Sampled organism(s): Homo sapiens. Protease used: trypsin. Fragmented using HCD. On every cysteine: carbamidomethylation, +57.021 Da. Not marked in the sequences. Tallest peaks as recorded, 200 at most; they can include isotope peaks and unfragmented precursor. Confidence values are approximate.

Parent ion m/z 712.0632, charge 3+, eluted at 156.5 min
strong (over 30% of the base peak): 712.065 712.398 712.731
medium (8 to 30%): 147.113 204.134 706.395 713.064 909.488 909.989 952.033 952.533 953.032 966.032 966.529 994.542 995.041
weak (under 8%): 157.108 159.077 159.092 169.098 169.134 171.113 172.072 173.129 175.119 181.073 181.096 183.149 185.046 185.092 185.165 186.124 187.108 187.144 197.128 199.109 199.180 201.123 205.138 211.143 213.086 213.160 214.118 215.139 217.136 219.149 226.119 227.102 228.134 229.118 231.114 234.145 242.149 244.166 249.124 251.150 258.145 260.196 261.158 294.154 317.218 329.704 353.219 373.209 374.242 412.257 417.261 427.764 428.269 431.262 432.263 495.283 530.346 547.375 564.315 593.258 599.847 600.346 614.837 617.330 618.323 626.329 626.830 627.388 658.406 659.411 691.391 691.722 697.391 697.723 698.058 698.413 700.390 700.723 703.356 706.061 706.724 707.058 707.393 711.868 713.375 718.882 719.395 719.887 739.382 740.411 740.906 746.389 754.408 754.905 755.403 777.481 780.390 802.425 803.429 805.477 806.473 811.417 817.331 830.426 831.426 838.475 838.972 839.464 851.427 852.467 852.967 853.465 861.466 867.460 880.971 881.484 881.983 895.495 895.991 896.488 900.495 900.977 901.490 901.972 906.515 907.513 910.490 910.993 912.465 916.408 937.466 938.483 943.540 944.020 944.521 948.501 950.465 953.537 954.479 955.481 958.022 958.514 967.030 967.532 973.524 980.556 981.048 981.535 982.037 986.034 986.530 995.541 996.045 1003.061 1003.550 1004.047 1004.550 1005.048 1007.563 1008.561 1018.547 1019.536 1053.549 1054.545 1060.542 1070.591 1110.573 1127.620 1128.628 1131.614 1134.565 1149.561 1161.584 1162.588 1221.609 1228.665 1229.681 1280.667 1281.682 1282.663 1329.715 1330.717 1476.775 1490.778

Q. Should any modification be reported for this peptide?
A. No modifications to list.

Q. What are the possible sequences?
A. {"RLFLQFTTGTDRAPVGGLGK": "secure, 99%"}

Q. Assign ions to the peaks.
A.
y1	147.113
internal TG	159.077
internal AP	169.098
internal PV-28	169.134
internal GL	171.113
y2-18	186.124
y2-17	187.108
internal PV	197.128
y2	204.134
y2 iso1	205.138
internal VGG	214.118
internal GGL	228.134
internal FT-18	231.114
internal LQ	242.149
internal FT	249.124
internal LF	261.158
y3	317.218
b5(2+)	329.704
y4	374.242
b3	417.261
y9(2+)	427.764
y9(2+) iso1	428.269
y5	431.262
y5 iso1	432.263
b8-18(2+)	495.283
b4	530.346
y12(2+)	564.315
y13(2+)	614.837
y7	627.388
b5	658.406
b5 iso1	659.411
y8	698.413
precursor-18(3+)	706.061
precursor-17(3+)	706.395
precursor-17(3+) iso1	706.724
precursor-17(3+) iso2	707.058
precursor-17(3+) iso3	707.393
precursor(3+)	712.065
precursor(3+) iso1	712.398
precursor(3+) iso2	712.731
precursor(3+) iso3	713.064
b12(2+)	718.882
b13(2+)	754.408
b13(2+) iso1	754.905
b13(2+) iso2	755.403
a6	777.481
b6	805.477
b6 iso1	806.473
b15(2+)	852.467
b15(2+) iso1	852.967
b15(2+) iso2	853.465
b16(2+)	880.971
b17-18(2+)	900.495
b17-17(2+)	900.977
b7	906.515
b7 iso1	907.513
b17(2+)	909.488
b17(2+) iso1	909.989
b17(2+) iso2	910.490
b17(2+) iso3	910.993
b18(2+)	966.032
b18(2+) iso1	966.529
b18(2+) iso2	967.030
b18(2+) iso3	967.532
b19-17(2+)	986.034
b19-17(2+) iso1	986.530
b19(2+)	994.542
b19(2+) iso1	995.041
b19(2+) iso2	995.541
b19(2+) iso3	996.045
b8	1007.563
b8 iso1	1008.561
y11	1070.591
y12	1127.620
y12 iso1	1128.628
y13	1228.665
b11	1280.667
y14	1329.715
y14 iso1	1330.717
y15	1476.775
b13-17	1490.778

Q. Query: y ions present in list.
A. y1, y2, y3, y4, y5, y7, y8, y9, y11, y12, y13, y14 and y15.

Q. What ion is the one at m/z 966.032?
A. m/z 966.032, ion b18(2+), the first 18 residues (RLFLQFTTGTDRAPVGGL), charge 2+.

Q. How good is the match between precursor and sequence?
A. From the calculated m/z, 712.0638, an error of -0.8 ppm follows.

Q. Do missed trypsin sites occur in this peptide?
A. After R1 and R12; 2 in total.